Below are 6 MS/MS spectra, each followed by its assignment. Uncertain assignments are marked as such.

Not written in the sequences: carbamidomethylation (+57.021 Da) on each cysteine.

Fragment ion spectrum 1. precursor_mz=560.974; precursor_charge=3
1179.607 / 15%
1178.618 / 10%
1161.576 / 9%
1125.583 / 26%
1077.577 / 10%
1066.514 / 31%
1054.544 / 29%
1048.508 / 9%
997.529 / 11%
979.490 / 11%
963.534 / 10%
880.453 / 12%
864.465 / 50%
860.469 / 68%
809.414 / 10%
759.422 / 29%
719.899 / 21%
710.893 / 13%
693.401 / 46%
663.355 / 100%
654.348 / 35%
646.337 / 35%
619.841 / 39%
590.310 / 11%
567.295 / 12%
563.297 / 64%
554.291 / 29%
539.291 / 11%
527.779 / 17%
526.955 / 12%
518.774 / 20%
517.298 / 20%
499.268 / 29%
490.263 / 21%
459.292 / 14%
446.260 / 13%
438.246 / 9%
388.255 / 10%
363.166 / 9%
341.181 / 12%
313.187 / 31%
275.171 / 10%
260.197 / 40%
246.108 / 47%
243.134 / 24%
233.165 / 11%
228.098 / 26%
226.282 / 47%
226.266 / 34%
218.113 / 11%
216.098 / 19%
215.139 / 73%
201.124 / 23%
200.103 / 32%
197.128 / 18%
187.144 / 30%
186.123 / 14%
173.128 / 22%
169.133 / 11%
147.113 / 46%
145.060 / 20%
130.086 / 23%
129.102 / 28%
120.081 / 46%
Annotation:
147.113,y(1)
275.171,y(3)
388.255,y(4)
459.292,y(5)
693.401,y(7)
864.465,y(9)
963.534,y(10)
1077.577,y(11)
539.291,y(11) 2+
1178.618,y(12)
663.355,y(13) 2+
719.899,y(14) 2+
243.134,b(2)
129.102,y(1)-H2O
130.086,y(1)-NH3
201.124,y(2)-NH3
654.348,y(13)-H2O 2+
710.893,y(14)-H2O 2+
215.139,a(2)
313.187,int(ALGA)
363.166,int(FTN)
120.081,immonium F
Best candidate: EIIFTNVGNPHALGAK - very strong

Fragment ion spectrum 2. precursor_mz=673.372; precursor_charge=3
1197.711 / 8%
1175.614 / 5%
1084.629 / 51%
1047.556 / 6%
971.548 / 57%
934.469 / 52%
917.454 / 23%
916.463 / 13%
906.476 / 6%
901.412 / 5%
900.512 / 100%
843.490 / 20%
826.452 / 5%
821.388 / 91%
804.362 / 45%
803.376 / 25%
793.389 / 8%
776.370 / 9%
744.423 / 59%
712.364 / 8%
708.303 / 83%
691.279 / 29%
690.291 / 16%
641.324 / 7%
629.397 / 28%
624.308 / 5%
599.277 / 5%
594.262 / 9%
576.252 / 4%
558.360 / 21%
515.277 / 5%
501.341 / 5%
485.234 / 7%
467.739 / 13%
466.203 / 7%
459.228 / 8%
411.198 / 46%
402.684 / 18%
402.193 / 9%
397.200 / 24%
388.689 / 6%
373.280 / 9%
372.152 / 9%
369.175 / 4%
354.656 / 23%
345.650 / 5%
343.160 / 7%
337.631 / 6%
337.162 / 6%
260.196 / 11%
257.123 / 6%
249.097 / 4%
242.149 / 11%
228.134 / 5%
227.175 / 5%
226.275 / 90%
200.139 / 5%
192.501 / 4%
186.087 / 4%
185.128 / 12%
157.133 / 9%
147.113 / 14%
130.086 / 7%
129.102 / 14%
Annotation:
821.388,y(6)
411.198,y(6) 2+
934.469,y(7)
467.739,y(7) 2+
1047.556,y(8)
744.423,b(7)
971.548,b(9)
1084.629,b(10)
1197.711,b(11)
803.376,y(6)-H2O
804.362,y(6)-NH3
402.193,y(6)-H2O 2+
402.684,y(6)-NH3 2+
916.463,y(7)-H2O
917.454,y(7)-NH3
459.228,y(7)-NH3 2+
515.277,y(8)-H2O 2+
186.087,int(GQ)
200.139,int(QV-CO)
227.175,int(LL)
228.134,int(QV)
242.149,int(LQ)
Best candidate: KIKESTGQVLLQFLE[-18.0106]M[+15.9949]R - very weak

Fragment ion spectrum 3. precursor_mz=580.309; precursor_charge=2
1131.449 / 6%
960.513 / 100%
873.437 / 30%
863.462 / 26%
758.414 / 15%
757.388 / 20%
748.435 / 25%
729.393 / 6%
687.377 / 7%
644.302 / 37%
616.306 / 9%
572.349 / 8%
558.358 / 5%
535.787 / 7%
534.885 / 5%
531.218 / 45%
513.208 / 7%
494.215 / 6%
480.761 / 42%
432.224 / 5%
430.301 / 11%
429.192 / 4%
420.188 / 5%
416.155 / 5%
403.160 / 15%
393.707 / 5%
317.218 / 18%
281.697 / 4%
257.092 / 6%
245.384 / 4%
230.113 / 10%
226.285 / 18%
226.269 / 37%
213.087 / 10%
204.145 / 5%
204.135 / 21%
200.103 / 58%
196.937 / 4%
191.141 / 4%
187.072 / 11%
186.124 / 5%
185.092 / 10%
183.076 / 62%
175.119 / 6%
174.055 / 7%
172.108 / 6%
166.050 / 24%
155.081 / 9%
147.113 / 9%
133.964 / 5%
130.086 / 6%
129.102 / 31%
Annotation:
147.113,y(1)
204.135,y(2)
317.218,y(3)
430.301,y(4)
558.358,y(5)
748.435,y(6)
863.462,y(7)
960.513,y(8)
480.761,y(8) 2+
200.103,b(2)
129.102,y(1)-H2O
130.086,y(1)-NH3
186.124,y(2)-H2O
535.787,y(9)-H2O 2+
183.076,b(2)-NH3
172.108,a(2)
185.092,int(PD-CO)
213.087,int(PD)
403.160,int(PDW[+3.9949])
432.224,int(W[+3.9949]QI)
531.218,int(QPDW[+3.9949])
644.302,int(PDW[+3.9949]QI)
757.388,int(PDW[+3.9949]QIL)
Best candidate: AQPDW[+3.9949]QILGK - strong

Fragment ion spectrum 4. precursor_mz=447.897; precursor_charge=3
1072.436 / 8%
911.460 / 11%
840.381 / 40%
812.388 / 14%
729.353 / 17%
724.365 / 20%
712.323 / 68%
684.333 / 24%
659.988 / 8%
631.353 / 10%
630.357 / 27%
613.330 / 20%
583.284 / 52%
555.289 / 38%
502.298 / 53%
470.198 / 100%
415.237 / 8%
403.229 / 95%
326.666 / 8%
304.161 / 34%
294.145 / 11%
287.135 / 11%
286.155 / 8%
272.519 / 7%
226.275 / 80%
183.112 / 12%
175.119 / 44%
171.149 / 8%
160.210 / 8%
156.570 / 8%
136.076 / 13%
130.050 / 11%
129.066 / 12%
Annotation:
175.119,y(1)
304.161,y(2)
403.229,y(3)
502.298,y(4)
630.357,y(5)
712.323,b(6)
840.381,b(7)
287.135,y(2)-NH3
613.330,y(5)-NH3
724.365,y(6)-NH3
470.198,b(4)-H2O
583.284,b(5)-H2O
684.333,a(6)
812.388,a(7)
Best candidate: ESDRLE[-18.0106]QVVER - weak; alternatively ES[-18.0106]DRLEQVVER - very weak; alternatively ESD[-18.0106]RLEQVVER - very weak; alternatively E[-18.0106]SDRLEQVVER - very weak

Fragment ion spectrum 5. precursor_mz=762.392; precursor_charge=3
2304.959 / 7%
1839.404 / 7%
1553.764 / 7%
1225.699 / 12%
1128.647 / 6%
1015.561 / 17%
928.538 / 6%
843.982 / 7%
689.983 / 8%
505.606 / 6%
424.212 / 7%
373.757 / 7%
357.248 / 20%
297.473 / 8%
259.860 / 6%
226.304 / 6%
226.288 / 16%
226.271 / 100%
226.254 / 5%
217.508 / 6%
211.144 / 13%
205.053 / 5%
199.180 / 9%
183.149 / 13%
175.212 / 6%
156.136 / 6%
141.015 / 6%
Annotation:
357.248,y(3)
928.538,y(8)
1015.561,y(9)
1128.647,y(10)
1225.699,y(11)
Best candidate: ETGKCPVTGEPLSTEDLLPLK via the M+1 peak - strong

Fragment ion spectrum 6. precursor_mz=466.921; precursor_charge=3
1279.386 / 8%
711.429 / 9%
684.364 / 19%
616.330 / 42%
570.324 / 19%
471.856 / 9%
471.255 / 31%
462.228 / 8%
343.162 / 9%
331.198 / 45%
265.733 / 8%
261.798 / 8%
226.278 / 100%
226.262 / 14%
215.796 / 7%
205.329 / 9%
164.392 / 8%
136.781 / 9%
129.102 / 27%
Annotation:
331.198,y(3)
616.330,y(6)
471.255,b(5)
570.324,b(6)
684.364,b(7)
129.102,y(1)-H2O
343.162,int(N[+0.9840]GAV)
Best candidate: KN[+0.9840]GAVVNVGIDPSK - strong

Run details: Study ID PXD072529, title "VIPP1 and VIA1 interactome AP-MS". Organisms in this study: Synechocystis sp. PCC 6803 and Chlamydomonas reinhardtii. The study identifies interaction partners of the chloroplast protein VIA1 and the thylakoid remodelling factor VIPP1, using FLAG and anti-VIPP1 co-immunoprecipitation with mass spectrometry in Chlamydomonas reinhardtii under standard and high light, in wild type and via1 backgrounds, with bead-only or untagged controls. A FLAG IP of a tagged VIA1 ortholog in Synechocystis sp. PCC 6803 tests conservation. Digitonin lysis, anti-VIPP1 (Protein A Dynabeads) or anti-FLAG M2 immunoprecipitation, SDS-PAGE, in-gel reduction, alkylation and trypsin digestion; nano-LC C18 with Orbitrap Exploris 480 FAIMS DDA or Orbitrap Astral DIA. Sample conditions: extract: co-immunoprecipitation eluate, in-gel trypsin digest. The proteins underwent trypsin digestion. The peptide ions were fragmented by HCD.